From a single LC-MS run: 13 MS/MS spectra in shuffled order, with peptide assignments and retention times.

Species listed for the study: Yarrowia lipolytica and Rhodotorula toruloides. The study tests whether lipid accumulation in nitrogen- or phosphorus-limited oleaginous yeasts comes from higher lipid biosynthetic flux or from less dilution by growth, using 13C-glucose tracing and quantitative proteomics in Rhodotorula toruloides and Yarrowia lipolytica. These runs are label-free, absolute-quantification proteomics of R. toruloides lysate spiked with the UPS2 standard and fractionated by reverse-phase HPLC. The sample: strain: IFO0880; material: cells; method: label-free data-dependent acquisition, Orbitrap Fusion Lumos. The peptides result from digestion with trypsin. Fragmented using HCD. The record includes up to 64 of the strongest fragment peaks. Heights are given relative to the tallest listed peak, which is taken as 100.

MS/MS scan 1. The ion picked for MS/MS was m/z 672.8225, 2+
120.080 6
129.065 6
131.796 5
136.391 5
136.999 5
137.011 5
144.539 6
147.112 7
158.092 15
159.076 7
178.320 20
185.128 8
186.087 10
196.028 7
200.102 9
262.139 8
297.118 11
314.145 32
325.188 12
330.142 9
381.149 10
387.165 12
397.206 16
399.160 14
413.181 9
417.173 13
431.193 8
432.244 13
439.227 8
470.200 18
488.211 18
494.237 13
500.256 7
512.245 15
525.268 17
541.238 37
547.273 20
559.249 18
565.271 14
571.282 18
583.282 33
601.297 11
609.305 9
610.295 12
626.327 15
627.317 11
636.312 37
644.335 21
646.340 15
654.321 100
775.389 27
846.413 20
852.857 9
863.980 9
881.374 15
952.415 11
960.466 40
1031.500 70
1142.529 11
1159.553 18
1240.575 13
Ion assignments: {"147.112": "y1 +K", "262.139": "y2 +D", "432.244": "y4 +GL", "547.273": "y5 +N[Deamidated]", "646.340": "y6 +V", "775.389": "y7 +E", "846.413": "y8 +A", "960.466": "y9 +N", "1031.500": "y10 +A", "1159.553": "y11 +Q", "186.087": "b2 +NA", "314.145": "b3 +Q", "1142.529": "y11-NH3", "571.282": "y11-H2O²⁺", "297.118": "b3-NH3", "952.415": "b10-H2O", "158.092": "a2"}
Peptide candidates:
- NAQANAEVN[Deamidated]GLDK (prob. 99%)
Elution time: 29.8 minutes

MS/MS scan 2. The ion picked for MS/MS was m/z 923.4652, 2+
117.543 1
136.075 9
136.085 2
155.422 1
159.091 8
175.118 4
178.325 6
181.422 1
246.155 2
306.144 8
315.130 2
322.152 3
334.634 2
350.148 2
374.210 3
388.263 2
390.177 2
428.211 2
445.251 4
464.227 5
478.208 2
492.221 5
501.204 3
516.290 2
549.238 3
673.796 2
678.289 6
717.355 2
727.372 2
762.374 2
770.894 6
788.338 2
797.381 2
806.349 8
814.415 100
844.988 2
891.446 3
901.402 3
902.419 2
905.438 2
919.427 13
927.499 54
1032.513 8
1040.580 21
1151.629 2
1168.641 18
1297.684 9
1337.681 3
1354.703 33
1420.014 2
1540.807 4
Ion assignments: {"175.118": "y1 +R", "246.155": "y2 +A", "374.210": "y3 +Q", "445.251": "y4 +A", "516.290": "y5 +A", "717.355": "y7 +NS", "814.415": "y8 +P", "927.499": "y9 +L", "1040.580": "y10 +I", "1168.641": "y11 +Q", "1297.684": "y12 +E", "1354.703": "y13 +G", "770.894": "y14²⁺ +W", "306.144": "b3 +AAY", "492.221": "b4 +W", "549.238": "b5 +G", "678.289": "b6 +E", "806.349": "b7 +Q", "919.427": "b8 +I", "1032.513": "b9 +L", "797.381": "y8-NH3", "1151.629": "y11-NH3", "1337.681": "y13-NH3", "762.374": "y14-NH3²⁺", "788.338": "b7-H2O", "464.227": "a4", "315.130": "internal GEQ", "322.152": "internal YW-CO", "350.148": "internal YW", "428.211": "internal GEQI", "478.208": "internal AYWG", "136.075": "Y immonium", "159.091": "W immonium"}
Peptide candidates:
- AAYWGEQILPNSAAQAR (prob. 99%)
Elution time: 64.1 minutes

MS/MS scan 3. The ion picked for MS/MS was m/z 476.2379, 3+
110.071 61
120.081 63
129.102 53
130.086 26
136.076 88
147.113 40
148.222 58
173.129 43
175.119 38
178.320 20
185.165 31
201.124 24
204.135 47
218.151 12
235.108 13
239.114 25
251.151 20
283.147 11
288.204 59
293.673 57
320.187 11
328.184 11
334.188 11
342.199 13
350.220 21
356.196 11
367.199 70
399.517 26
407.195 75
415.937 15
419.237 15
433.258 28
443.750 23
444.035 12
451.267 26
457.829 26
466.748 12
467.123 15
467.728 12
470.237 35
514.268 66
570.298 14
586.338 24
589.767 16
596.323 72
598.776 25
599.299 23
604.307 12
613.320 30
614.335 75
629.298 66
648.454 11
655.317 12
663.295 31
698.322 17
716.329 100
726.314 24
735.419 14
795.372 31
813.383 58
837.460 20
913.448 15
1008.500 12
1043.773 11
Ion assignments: {"147.113": "y1 +K", "204.135": "y2 +G", "367.199": "y3 +Y", "514.268": "y4 +F", "629.298": "y5 +D", "716.329": "y6 +S", "813.383": "y7 +P", "407.195": "y7²⁺", "350.220": "b3 +VLH", "451.267": "b4 +T", "614.335": "b5 +Y", "356.196": "b6²⁺ +P", "913.448": "b8 +SD", "129.102": "y1-H2O", "130.086": "y1-NH3", "698.322": "y6-H2O", "795.372": "y7-H2O", "598.776": "y10-H2O²⁺", "655.317": "y11-H2O²⁺", "433.258": "b4-H2O", "596.323": "b5-H2O", "185.165": "a2", "586.338": "a5", "470.237": "parent-H2O³⁺", "239.114": "internal HT", "251.151": "internal LH", "110.071": "H immonium", "120.081": "F immonium", "136.076": "Y immonium"}
Peptide candidates:
- VLHTYPSDFYGK (prob. 99%)
Elution time: 42.2 minutes

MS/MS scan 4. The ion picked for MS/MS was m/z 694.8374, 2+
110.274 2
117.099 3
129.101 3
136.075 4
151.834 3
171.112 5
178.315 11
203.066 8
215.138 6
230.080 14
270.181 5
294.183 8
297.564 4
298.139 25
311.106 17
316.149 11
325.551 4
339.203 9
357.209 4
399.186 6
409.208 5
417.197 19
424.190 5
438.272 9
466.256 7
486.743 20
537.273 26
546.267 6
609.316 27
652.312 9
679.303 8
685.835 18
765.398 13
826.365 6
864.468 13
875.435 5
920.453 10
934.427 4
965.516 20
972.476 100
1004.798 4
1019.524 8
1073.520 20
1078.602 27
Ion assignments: {"294.183": "y2 +FK", "409.208": "y3 +D", "546.267": "y4 +H", "875.435": "y7 +SEL", "972.476": "y8 +P", "486.743": "y8²⁺", "1073.520": "y9 +T", "537.273": "y9²⁺", "203.066": "b2 +DS", "316.149": "b3 +L", "417.197": "b4 +T", "129.101": "y1-H2O", "298.139": "b3-H2O", "399.186": "b4-H2O", "685.835": "parent-H2O²⁺", "215.138": "internal LT", "679.303": "internal PSELHD"}
Peptide candidates:
- DSLTPSELHDFK (prob. 99%)
Elution time: 47.3 minutes

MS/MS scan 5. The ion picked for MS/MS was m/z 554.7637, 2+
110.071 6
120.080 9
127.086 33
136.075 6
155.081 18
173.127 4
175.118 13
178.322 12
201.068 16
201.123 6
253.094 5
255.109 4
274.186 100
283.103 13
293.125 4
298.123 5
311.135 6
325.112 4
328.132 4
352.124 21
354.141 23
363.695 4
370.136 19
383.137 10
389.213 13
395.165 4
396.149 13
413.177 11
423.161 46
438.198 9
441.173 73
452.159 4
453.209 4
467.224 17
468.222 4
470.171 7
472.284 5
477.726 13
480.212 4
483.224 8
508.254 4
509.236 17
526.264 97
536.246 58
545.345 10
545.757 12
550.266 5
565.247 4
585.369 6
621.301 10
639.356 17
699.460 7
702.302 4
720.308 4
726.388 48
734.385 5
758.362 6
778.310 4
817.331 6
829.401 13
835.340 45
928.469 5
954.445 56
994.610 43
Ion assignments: {"175.118": "y1 +R", "274.186": "y2 +V", "389.213": "y3 +D", "526.264": "y4 +H", "639.356": "y5 +I", "726.388": "y6 +S", "363.695": "y6²⁺", "954.445": "y7 +C[Nethylmaleimide]", "477.726": "y7²⁺", "155.081": "b2 +GP", "383.137": "b3 +C[Nethylmaleimide]", "470.171": "b4 +S", "720.308": "b6 +IH", "835.340": "b7 +D", "508.254": "y4-H2O", "452.159": "b4-H2O", "565.247": "b5-H2O", "702.302": "b6-H2O", "817.331": "b7-H2O", "127.086": "a2", "545.757": "parent-H2O²⁺", "173.127": "internal SI-CO", "201.123": "internal SI", "253.094": "internal HD", "453.209": "internal SIHD", "110.071": "H immonium"}
Peptide candidates:
- GPC[Nethylmaleimide]SIHDVR (prob. 99%)
Elution time: 71.4 minutes

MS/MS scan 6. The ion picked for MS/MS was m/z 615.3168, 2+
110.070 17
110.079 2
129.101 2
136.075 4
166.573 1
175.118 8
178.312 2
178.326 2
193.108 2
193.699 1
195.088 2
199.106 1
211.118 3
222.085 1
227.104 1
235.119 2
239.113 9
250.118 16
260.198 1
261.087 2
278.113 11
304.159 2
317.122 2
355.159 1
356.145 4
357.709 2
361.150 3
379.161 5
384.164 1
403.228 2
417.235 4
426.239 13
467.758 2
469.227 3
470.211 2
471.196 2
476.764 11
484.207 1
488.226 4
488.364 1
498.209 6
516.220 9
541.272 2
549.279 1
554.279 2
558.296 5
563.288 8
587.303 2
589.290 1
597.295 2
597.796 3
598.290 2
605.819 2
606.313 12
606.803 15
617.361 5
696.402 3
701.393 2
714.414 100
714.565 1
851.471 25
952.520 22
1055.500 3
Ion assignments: {"175.118": "y1 +R", "304.159": "y2 +E", "403.228": "y3 +V", "617.361": "y5 +TL", "714.414": "y6 +P", "357.709": "y6²⁺", "851.471": "y7 +H", "426.239": "y7²⁺", "952.520": "y8 +T", "476.764": "y8²⁺", "558.296": "y9²⁺ +Y", "278.113": "b2 +NY", "379.161": "b3 +T", "516.220": "b4 +H", "696.402": "y6-H2O", "417.235": "y7-H2O²⁺", "467.758": "y8-H2O²⁺", "261.087": "b2-NH3", "361.150": "b3-H2O", "498.209": "b4-H2O", "250.118": "a2", "488.226": "a4", "606.313": "parent-H2O²⁺", "606.803": "parent-NH3²⁺", "199.106": "internal PT", "211.118": "internal TH-CO", "235.119": "internal HP", "239.113": "internal TH", "110.070": "H immonium", "136.075": "Y immonium"}
Peptide candidates:
- NYTHPTLVER (prob. 99%)
Elution time: 29.0 minutes

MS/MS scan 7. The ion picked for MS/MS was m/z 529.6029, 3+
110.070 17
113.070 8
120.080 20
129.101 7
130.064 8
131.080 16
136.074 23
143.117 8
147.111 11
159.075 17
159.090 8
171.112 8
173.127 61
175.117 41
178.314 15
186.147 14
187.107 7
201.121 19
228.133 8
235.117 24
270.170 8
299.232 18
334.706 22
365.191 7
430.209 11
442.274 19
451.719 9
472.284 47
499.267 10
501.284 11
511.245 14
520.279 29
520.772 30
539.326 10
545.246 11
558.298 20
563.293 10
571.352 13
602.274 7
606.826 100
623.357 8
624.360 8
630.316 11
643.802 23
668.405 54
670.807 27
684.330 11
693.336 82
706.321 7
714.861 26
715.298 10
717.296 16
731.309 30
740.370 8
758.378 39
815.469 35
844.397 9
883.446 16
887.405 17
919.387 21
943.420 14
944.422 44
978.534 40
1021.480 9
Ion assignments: {"175.117": "y1 +R", "472.284": "y4 +SLP", "571.352": "y5 +V", "668.405": "y6 +P", "334.706": "y6²⁺", "815.469": "y7 +F", "978.534": "y8 +Y", "558.298": "y9²⁺ +H", "606.826": "y10²⁺ +P", "714.861": "y12²⁺ +TD", "758.378": "y13²⁺ +S", "159.075": "b2 +AS", "919.387": "b8", "228.133": "y4-NH3²⁺", "131.080": "a2", "173.127": "internal SL-CO", "187.107": "internal VS", "201.121": "internal SL", "235.117": "internal PH", "545.246": "internal PHYF", "110.070": "H immonium", "120.080": "F immonium", "136.074": "Y immonium"}
Peptide candidates:
- ASTDPHYFPVSLPR (prob. 99%)
Elution time: 61.1 minutes

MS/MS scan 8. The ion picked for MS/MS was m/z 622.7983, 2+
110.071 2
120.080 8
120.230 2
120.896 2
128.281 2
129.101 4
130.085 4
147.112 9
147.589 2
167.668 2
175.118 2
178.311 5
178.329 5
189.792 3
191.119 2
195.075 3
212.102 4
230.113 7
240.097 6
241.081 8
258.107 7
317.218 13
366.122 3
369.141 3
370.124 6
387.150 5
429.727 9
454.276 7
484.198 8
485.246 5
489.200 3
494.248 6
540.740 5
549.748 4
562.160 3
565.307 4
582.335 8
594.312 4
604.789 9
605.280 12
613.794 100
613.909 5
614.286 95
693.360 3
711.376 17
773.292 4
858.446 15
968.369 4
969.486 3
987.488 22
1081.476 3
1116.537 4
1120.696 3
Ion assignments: {"147.112": "y1 +K", "317.218": "y3 +GL", "454.276": "y4 +H", "582.335": "y5 +Q", "711.376": "y6 +E", "858.446": "y7 +F", "429.727": "y7²⁺", "987.488": "y8 +E", "494.248": "y8²⁺", "1116.537": "y9 +E", "258.107": "b2 +QE", "387.150": "b3 +E", "549.748": "b9²⁺", "129.101": "y1-H2O", "130.085": "y1-NH3", "565.307": "y5-NH3", "693.360": "y6-H2O", "969.486": "y8-H2O", "485.246": "y8-H2O²⁺", "240.097": "b2-H2O", "241.081": "b2-NH3", "369.141": "b3-H2O", "370.124": "b3-NH3", "968.369": "b8-NH3", "484.198": "b8-H2O²⁺", "540.740": "b9-H2O²⁺", "230.113": "a2", "613.794": "parent-H2O²⁺", "614.286": "parent-NH3²⁺", "110.071": "H immonium", "120.080": "F immonium"}
Peptide candidates:
- QEEFEQHGLK (prob. 99%)
Elution time: 26.0 minutes

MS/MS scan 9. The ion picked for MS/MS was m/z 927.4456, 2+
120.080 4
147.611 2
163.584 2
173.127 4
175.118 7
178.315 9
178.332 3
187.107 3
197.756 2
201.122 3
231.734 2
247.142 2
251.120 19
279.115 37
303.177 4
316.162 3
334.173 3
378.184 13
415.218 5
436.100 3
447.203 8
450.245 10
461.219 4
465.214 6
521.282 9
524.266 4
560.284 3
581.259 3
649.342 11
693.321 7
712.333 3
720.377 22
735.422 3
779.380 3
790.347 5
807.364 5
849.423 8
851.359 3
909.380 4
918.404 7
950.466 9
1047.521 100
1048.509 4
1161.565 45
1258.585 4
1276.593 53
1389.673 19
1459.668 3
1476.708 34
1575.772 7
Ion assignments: {"175.118": "y1 +R", "303.177": "y2 +Q", "450.245": "y3 +F", "521.282": "y4 +A", "649.342": "y5 +Q", "720.377": "y6 +A", "849.423": "y7 +E", "950.466": "y8 +T", "1047.521": "y9 +P", "524.266": "y9²⁺", "1161.565": "y10 +N", "1276.593": "y11 +D", "1389.673": "y12 +L", "1476.708": "y13 +S", "1575.772": "y14 +V", "279.115": "b2 +MF", "378.184": "b3 +V", "465.214": "b4 +S", "693.321": "b6 +LD", "807.364": "b7 +N", "1258.585": "y11-H2O", "1459.668": "y13-NH3", "779.380": "y14-H2O²⁺", "447.203": "b4-H2O", "560.284": "b5-H2O", "790.347": "b7-NH3", "251.120": "a2", "173.127": "internal SL-CO", "187.107": "internal VS", "201.122": "internal SL", "247.142": "internal FV", "334.173": "internal FVS", "415.218": "internal VSLD", "120.080": "F immonium"}
Peptide candidates:
- MFVSLDNPTEAQAFQR (prob. 99%)
Elution time: 68.3 minutes

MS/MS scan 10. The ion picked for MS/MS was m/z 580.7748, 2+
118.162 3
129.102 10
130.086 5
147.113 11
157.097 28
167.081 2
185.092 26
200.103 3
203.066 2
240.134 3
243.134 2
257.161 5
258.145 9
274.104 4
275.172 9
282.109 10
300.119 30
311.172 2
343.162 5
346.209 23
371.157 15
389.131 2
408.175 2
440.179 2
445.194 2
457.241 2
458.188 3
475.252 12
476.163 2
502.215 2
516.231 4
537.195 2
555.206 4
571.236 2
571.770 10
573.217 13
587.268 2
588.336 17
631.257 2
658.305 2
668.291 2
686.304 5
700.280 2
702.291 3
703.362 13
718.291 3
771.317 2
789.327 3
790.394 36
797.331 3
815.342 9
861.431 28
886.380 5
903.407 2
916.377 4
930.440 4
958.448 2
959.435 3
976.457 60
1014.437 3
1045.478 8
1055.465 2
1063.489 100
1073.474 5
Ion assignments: {"147.113": "y1 +K", "275.172": "y2 +Q", "346.209": "y3 +A", "475.252": "y4 +E", "588.336": "y5 +L", "703.362": "y6 +D", "790.394": "y7 +S", "861.431": "y8 +A", "976.457": "y9 +D", "1063.489": "y10 +S", "185.092": "b2 +PS", "300.119": "b3 +D", "371.157": "b4 +A", "458.188": "b5 +S", "573.217": "b6 +D", "686.304": "b7 +L", "815.342": "b8 +E", "886.380": "b9 +A", "1014.437": "b10 +Q", "129.102": "y1-H2O", "130.086": "y1-NH3", "257.161": "y2-H2O", "258.145": "y2-NH3", "457.241": "y4-H2O", "958.448": "y9-H2O", "959.435": "y9-NH3", "1045.478": "y10-H2O", "167.081": "b2-H2O", "282.109": "b3-H2O", "440.179": "b5-H2O", "555.206": "b6-H2O", "668.291": "b7-H2O", "797.331": "b8-H2O", "157.097": "a2", "343.162": "a4", "658.305": "a7", "571.770": "parent-H2O²⁺", "200.103": "internal AQ", "203.066": "internal SD", "243.134": "internal LE", "274.104": "internal SDA", "389.131": "internal DASD", "445.194": "internal SDLE"}
Peptide candidates:
- PSDASDLEAQK (prob. 99%)
Elution time: 37.7 minutes

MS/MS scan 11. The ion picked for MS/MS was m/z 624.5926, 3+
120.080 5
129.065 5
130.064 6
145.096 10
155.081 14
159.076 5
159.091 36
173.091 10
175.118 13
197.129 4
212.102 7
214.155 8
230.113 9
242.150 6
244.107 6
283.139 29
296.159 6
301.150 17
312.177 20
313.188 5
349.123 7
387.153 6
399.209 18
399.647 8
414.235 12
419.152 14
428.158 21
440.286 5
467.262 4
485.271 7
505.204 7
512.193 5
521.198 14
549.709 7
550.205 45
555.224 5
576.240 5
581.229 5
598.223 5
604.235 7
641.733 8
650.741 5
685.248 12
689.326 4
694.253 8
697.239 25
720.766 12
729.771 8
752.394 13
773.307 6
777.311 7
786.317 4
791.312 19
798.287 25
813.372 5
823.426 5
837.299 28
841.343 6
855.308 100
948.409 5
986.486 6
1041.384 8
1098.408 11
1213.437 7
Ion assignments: {"175.118": "y1 +R", "312.177": "y2 +H", "399.209": "y3 +S", "550.205": "y4 +C[Trioxidation]", "697.239": "y5 +M[Oxidation]", "349.123": "y5²⁺", "798.287": "y6 +T", "399.647": "y6²⁺", "855.308": "y7 +G", "428.158": "y7²⁺", "1041.384": "y8 +W", "521.198": "y8²⁺", "1098.408": "y9 +G", "549.709": "y9²⁺", "1213.437": "y10 +D", "650.741": "y11²⁺ +S", "694.253": "y12²⁺ +S", "729.771": "y13²⁺ +A", "786.317": "y14²⁺ +L", "173.091": "b2 +AT", "301.150": "b3 +Q", "414.235": "b4 +L", "485.271": "b5 +A", "791.312": "y7-CH4SO", "837.299": "y7-H2O", "419.152": "y7-H2O²⁺", "512.193": "y8-H2O²⁺", "641.733": "y11-H2O²⁺", "685.248": "y12-H2O²⁺", "720.766": "y13-H2O²⁺", "777.311": "y14-H2O²⁺", "841.343": "y15-H2O²⁺", "155.081": "b2-H2O", "283.139": "b3-H2O", "467.262": "b5-H2O", "813.372": "b9-H2O", "145.096": "a2", "159.076": "internal AS", "212.102": "internal TQ-H2O", "214.155": "internal QL-CO", "230.113": "internal TQ", "242.150": "internal QL", "244.107": "internal GW", "313.188": "internal QLA", "159.091": "W immonium"}
Peptide candidates:
- ATQLASSDGWGTM[Oxidation]C[Trioxidation]SHR (prob. 90%)
Elution time: 36.7 minutes

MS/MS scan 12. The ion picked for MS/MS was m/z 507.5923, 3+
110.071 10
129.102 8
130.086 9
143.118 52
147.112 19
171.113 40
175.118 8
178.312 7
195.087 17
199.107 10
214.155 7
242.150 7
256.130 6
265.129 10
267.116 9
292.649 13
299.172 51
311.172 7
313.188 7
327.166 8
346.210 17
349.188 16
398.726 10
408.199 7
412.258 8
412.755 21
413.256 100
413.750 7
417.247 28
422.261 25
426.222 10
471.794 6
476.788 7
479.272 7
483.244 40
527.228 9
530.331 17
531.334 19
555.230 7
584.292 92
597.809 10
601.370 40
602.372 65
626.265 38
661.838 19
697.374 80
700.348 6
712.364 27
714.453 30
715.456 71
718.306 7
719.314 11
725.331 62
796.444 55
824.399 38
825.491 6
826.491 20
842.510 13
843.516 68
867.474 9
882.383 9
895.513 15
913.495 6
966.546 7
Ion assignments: {"175.118": "y1 +R", "426.222": "y3 +HN", "483.244": "y4 +G", "584.292": "y5 +T", "292.649": "y5²⁺", "697.374": "y6 +I", "349.188": "y6²⁺", "796.444": "y7 +V", "398.726": "y7²⁺", "895.513": "y8 +V", "966.546": "y9 +A", "597.809": "y10²⁺ +C[Nethylmaleimide]", "661.838": "y12²⁺ +GA", "712.364": "y13²⁺ +T", "199.107": "b2 +PT", "256.130": "b3 +G", "327.166": "b4 +A", "555.230": "b5 +C[Nethylmaleimide]", "626.265": "b6 +A", "725.331": "b7 +V", "824.399": "b8 +V", "171.113": "a2", "299.172": "a4", "527.228": "a5", "195.087": "internal GH", "110.071": "H immonium"}
Peptide candidates:
- PTGAC[Nethylmaleimide]AVVITGHNR (prob. 99%)
Elution time: 43.0 minutes

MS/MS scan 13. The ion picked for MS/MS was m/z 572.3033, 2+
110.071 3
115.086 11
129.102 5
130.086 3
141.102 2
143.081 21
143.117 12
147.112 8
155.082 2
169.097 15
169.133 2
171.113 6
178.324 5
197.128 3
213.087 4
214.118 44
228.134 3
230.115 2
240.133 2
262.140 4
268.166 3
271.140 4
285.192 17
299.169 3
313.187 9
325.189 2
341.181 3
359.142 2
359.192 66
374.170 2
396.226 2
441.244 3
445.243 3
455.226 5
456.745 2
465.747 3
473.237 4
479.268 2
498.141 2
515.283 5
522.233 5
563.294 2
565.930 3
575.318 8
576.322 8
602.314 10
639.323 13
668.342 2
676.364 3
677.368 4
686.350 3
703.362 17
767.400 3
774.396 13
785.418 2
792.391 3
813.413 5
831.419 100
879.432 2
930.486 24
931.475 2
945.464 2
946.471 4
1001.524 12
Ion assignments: {"147.112": "y1 +K", "262.140": "y2 +D", "359.192": "y3 +P", "515.283": "y5 +GV", "602.314": "y6 +S", "703.362": "y7 +T", "774.396": "y8 +A", "831.419": "y9 +G", "930.486": "y10 +V", "465.747": "y10²⁺", "1001.524": "y11 +A", "143.081": "b2 +AA", "214.118": "b3 +A", "313.187": "b4 +V", "441.244": "b6 +GA", "686.350": "b9 +TSG", "785.418": "b10 +V", "129.102": "y1-H2O", "130.086": "y1-NH3", "341.181": "y3-H2O", "813.413": "y9-H2O", "456.745": "y10-H2O²⁺", "668.342": "b9-H2O", "767.400": "b10-H2O", "115.086": "a2", "285.192": "a4", "563.294": "parent-H2O²⁺", "143.117": "internal AV-CO", "169.133": "internal VP-CO", "171.113": "internal AV", "197.128": "internal VP", "213.087": "internal PD", "228.134": "internal AVG", "230.115": "internal GAT", "299.169": "internal AAVG"}
Peptide candidates:
- AAAVGATSGVPDK (prob. 99%)
Elution time: 25.3 minutes